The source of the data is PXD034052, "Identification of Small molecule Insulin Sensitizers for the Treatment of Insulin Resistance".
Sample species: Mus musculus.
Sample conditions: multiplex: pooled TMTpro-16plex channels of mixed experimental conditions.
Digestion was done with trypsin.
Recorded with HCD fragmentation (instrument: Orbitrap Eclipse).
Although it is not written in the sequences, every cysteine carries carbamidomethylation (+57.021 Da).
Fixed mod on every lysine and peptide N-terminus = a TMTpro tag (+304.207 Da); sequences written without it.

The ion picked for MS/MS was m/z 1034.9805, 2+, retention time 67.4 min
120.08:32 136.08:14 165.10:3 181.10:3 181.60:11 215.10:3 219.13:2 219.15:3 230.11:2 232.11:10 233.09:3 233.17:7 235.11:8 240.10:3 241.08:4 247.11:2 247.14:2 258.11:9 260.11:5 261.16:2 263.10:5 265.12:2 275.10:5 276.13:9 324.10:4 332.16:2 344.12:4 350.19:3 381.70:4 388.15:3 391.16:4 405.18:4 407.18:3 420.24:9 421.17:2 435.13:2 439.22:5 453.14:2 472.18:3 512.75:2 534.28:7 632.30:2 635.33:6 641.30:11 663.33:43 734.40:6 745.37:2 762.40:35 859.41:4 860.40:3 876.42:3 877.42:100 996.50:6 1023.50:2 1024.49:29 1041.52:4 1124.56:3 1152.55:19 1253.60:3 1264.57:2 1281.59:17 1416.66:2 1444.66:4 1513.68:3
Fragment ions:
877.42 b5
663.33 b3
762.40 b4
120.08 F immonium
1024.49 b6
1152.55 b7
1281.59 b8
136.08 Y immonium
232.11 internal CV-28
276.13 internal FQ
420.24 b1
258.11 internal QE
235.11 internal DF-28
233.17 internal FL-28
534.28 b2
996.50 a6
734.40 a4
635.33 a3
260.11 internal CV
263.10 internal DF
324.10 internal YC
859.41 b5-18
1444.66 b9
405.18 internal FQE
391.16 internal DFQ
1124.56 a7
215.10 internal VD
240.10 internal QE-18
407.18 internal CVF
219.15 internal VF-28
860.40 b5-17
1253.60 a8
261.16 internal FL
1264.57 b8-17
247.14 internal VF
1416.66 a9
230.11 internal QE-28
453.14 internal EYC
219.13 y2
421.17 internal QEY
745.37 b4-17
435.13 internal EYC-18
Assignment: DNEVDFQEYCVFLS
Match probability: 0.99
Mods: only the fixed ones
Molecular formula: C86[13C]7H134N18[15N]2O31S
Precursor error: +2.1 ppm
Bonds covered: 10 of 13
From protein: Protein S100-A4 (S100a4, P07091)
Protein positions: 67-80
Organism: Mus musculus